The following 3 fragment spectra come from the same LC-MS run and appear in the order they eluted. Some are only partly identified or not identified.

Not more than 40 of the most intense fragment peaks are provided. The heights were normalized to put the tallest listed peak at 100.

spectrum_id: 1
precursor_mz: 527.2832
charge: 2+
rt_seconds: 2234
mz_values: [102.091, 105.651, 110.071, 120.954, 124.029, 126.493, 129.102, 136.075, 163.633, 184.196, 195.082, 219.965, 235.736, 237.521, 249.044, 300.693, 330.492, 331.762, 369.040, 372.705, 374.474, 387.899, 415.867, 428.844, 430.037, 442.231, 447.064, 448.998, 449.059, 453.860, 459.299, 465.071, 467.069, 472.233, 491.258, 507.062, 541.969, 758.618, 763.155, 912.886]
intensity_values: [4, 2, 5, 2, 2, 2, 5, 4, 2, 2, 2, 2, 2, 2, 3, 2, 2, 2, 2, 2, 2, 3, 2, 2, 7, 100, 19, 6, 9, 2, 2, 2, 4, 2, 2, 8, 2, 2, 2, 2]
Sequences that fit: none found

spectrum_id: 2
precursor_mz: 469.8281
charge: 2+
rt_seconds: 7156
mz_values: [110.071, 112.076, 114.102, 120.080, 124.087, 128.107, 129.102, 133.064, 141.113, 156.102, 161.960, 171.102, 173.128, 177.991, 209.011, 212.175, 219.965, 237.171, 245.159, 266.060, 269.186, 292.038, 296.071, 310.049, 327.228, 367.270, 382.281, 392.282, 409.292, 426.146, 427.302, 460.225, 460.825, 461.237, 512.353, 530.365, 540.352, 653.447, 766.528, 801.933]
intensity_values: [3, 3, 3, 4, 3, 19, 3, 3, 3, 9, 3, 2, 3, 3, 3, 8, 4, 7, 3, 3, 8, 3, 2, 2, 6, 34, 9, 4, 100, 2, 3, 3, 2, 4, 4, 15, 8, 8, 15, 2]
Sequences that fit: no peptide assigned

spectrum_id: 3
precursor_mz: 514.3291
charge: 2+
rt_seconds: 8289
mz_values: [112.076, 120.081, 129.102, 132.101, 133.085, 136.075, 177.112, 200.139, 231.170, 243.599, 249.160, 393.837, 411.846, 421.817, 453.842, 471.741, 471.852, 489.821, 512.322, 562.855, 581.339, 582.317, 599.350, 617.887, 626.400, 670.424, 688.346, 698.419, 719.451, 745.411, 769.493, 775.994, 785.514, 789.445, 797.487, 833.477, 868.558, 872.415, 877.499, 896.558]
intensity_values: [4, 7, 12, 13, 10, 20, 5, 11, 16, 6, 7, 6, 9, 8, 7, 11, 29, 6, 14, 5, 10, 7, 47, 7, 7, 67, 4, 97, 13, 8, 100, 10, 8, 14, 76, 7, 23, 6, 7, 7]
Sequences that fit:
#1 RLLESVVVL: 70%
#2 RSLLEVVVL: 25%
The evidence is split between these peptides.
Fragment matches (best match):
132.10  y1
231.17  y2
512.32  b4
599.35  b5
698.42  b6
797.49  b7
896.56  b8
581.34  b5-H2O
670.42  a6
769.49  a7
868.56  a8

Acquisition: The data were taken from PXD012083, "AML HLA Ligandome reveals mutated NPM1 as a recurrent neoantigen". Source organism: Homo sapiens. Sample details: material: peripheral blood mononuclear cells; clinical group: acute myeloid leukemia; extract: HLA-bound peptides (immunoprecipitation). Note that the peptides were measured with no protease digestion. Fragmented using HCD.